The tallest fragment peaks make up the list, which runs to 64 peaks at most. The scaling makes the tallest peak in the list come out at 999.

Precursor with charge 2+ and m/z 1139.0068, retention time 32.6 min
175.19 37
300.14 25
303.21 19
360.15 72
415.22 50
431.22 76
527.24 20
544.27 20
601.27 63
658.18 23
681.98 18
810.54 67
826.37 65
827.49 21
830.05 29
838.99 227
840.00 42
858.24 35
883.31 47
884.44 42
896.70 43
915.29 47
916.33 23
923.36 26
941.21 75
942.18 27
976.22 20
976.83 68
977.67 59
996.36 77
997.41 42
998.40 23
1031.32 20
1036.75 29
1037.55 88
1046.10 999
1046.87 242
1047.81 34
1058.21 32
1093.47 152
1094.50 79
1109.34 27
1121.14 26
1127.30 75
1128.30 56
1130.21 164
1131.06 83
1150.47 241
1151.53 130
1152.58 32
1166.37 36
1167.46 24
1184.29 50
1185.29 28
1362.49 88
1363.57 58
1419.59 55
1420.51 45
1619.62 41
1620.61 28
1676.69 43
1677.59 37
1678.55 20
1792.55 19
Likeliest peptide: GEP[Oxidation]GEDGP[Oxidation]SGPDGPP[Oxidation]GPQGLAGQR, moderate
Peak identities: b3 (300.14) | y2 (303.21) | y3 (360.15) | y4 (431.22) | y5-NH3 (527.24) | y5 (544.27) | y6 (601.27) | b7 (658.18) | y17 2+ (810.54) | y8 (826.37) | y8 isotope (827.49) | y18 2+ (838.99) | b9 (858.24) | y9 (883.31) | b10 (915.29) | b10 isotope (916.33) | y10 (996.36) | y10 isotope (997.41) | y22 2+ (1046.10) | y11 (1093.47) | y11 isotope (1094.50) | b12-H2O (1109.34) | b12 (1127.30) | b12 isotope (1128.30) | precursor-H2O 2+ (1130.21) | y12 (1150.47) | y12 isotope (1151.53) | b13-H2O (1166.37) | b13-H2O isotope (1167.46) | b13 (1184.29) | b13 isotope (1185.29) | y14 (1362.49) | y14 isotope (1363.57) | y15 (1419.59) | y15 isotope (1420.51) | y17 (1619.62) | y17 isotope (1620.61)

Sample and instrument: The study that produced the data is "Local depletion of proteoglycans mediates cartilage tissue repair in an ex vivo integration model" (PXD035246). Taxonomy: Sus scrofa domesticus. Sample conditions: material: articular cartilage explant; medium: SILAC DMEM with 10% dialyzed FBS, heavy arginine and lysine. Enzyme: trypsin. Tandem mass spectra were obtained on Orbitrap Fusion Lumos by means of HCD fragmentation. Low-resolution MS/MS; allow 0.5 m/z on fragment masses.